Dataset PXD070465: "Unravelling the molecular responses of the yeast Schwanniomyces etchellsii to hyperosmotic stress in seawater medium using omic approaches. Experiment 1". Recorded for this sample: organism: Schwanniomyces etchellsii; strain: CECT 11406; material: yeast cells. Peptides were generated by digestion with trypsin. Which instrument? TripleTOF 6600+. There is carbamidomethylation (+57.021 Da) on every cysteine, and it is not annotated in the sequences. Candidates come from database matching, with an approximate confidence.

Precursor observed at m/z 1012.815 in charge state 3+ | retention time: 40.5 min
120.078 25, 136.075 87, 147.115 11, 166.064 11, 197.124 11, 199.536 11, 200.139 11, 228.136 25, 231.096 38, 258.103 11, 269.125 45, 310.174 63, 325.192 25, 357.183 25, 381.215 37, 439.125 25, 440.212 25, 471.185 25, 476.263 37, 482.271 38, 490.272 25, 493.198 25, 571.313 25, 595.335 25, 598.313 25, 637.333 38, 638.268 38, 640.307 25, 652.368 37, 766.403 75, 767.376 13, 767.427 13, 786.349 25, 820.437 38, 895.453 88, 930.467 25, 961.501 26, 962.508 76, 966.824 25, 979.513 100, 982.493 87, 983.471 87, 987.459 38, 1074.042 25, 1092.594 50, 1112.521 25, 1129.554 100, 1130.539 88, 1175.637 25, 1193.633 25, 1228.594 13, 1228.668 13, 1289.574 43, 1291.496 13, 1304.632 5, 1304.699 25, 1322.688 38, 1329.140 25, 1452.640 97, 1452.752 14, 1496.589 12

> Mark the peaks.
979.513 is b9 | 1129.554 is y10 | 1452.640 is y12 | 895.453 is y8 | 136.075 is Y immonium | 982.493 is y9 | 962.508 is b9-NH3 | 766.403 is y7 | 310.174 is y2 | 1092.594 is b10 | 269.125 is int. GPN | 1289.574 is y11 | 231.096 is int. TE | 637.333 is b6-H2O | 1322.688 is b12 | 381.215 is y3 | 652.368 is y6 | 961.501 is b9-H2O | 120.078 is F immonium | 228.136 is b2 | 357.183 is b3 | 439.125 is int. DYC | 595.335 is y5 | 598.313 is b5 | 1112.521 is y10-NH3 | 1175.637 is b11-H2O | 1193.633 is b11 | 1304.699 is b12-H2O | 1452.752 is b13-NH3 | 147.115 is y1 | 200.139 is a2

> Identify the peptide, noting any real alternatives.
QVEQLGPNILTEFDYCFSENGLTAYK (high)

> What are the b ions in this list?
b2, b3, b5, b9, b10, b11 and b12.

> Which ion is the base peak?
m/z 979.513 corresponds to b9, i.e. the first 9 residues (QVEQLGPNI), charge 1+.

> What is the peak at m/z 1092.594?
The ion b10 accounts for m/z 1092.594: the first 10 residues (QVEQLGPNIL), charge 1+.